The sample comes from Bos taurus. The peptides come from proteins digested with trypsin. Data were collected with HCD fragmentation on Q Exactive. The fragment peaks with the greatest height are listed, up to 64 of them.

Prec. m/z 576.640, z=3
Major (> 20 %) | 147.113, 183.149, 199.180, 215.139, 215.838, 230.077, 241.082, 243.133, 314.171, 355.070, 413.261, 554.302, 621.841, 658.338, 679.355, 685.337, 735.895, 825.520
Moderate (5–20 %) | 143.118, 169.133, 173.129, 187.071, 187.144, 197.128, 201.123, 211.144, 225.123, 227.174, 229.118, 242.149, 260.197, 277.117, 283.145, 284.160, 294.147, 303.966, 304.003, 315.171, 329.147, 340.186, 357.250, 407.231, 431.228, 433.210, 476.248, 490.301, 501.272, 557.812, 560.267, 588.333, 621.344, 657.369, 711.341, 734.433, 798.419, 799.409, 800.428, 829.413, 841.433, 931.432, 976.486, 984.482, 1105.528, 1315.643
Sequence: LEAVPLEFGDYHPLK (secure, 99%)
PTMs: none; Calculated mass: 1726.8930 Da; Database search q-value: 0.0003; Protein match: VPS35 endosomal protein-sorting factor-like (VPS35L, A0ABI0NJF3); Taxon: Bos taurus; Order taken from the database: L1-E2, P5-L6, G9-D10, Y11-H12
Annotated peaks: 147.113 -> y1 | 215.139 -> a2 | 225.123 -> b2-H2O | 243.133 -> b2 | 260.197 -> y2 | 314.171 -> b3 | 357.250 -> y3 | 657.369 -> y5 | 658.338 -> y11++ | 799.409 -> y14-NH3++ | 829.413 -> y7 | 976.486 -> y8 | 1105.528 -> y9